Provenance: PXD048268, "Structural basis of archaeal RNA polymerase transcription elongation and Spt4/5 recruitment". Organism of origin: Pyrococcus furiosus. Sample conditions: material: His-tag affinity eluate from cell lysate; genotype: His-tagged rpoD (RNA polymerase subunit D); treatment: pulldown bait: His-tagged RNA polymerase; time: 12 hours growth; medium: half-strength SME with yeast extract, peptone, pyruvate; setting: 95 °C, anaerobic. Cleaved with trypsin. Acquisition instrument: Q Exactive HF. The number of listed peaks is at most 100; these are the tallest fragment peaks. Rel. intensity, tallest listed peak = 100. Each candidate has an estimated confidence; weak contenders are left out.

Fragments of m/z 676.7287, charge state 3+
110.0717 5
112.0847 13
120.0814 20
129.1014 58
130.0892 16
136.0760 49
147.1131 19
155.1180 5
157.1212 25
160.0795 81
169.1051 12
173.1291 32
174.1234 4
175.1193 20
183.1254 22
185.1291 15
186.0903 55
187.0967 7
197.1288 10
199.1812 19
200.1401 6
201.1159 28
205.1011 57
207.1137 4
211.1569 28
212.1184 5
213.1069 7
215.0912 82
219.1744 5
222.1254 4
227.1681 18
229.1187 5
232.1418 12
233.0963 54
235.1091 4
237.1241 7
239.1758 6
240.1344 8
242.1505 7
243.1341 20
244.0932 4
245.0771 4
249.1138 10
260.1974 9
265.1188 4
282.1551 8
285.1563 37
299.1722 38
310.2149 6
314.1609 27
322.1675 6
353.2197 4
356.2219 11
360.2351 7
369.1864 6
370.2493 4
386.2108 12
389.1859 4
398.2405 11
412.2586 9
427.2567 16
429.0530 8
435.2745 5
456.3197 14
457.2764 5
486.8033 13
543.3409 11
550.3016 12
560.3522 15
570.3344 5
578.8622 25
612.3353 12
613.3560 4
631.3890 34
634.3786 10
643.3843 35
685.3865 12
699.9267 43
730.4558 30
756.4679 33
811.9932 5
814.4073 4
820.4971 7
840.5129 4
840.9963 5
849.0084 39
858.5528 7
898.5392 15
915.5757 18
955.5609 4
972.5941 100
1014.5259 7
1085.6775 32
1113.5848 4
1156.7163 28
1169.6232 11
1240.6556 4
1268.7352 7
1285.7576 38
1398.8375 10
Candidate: MTVGQLIEAIGGKVASLKGR, near certain, 99%
Mods: none
Chemical formula: C88H158N26O26S
Calculated mass: 2027.1561 Da
Precursor mass error: +4.0 ppm
Intensity explained: 49%
Cleavages seen: 17 of 19
Protein: DNA-directed RNA polymerase subunit beta (PF1564, Q8U0M3)
Taxon: Pyrococcus furiosus
Measured neutral mass: 2027.164 Da
Order taken from the database: M1-T2, S16-L17
Annotation: 175.1193 (y1) | 185.1291 (int AI) | 205.1011 (a2) | 232.1418 (y2) | 233.0963 (b2) | 242.1505 (int QL) | 243.1341 (int IE) | 285.1563 (int VGQ) | 299.1722 (int GQL) | 360.2351 (y3) | 389.1859 (b4) | 398.2405 (int VGQL) | 412.2586 (int GQLI) | 427.2567 (int LIEA) | 486.8033 (y10 2+) | 543.3409 (y11 2+) | 560.3522 (y5) | 578.8622 (y12 2+) | 631.3890 (y6) | 634.3786 (y13-H2O 2+) | 643.3843 (y13 2+) | 699.9267 (y14 2+) | 730.4558 (y7) | 756.4679 (y15 2+) | 820.4971 (y16 2+) | 849.0084 (y17 2+) | 858.5528 (y8) | 898.5392 (y18 2+) | 915.5757 (y9) | 955.5609 (y10-NH3) | 972.5941 (y10) | 1085.6775 (y11) | 1156.7163 (y12) | 1268.7352 (y13-NH3) | 1285.7576 (y13) | 1398.8375 (y14)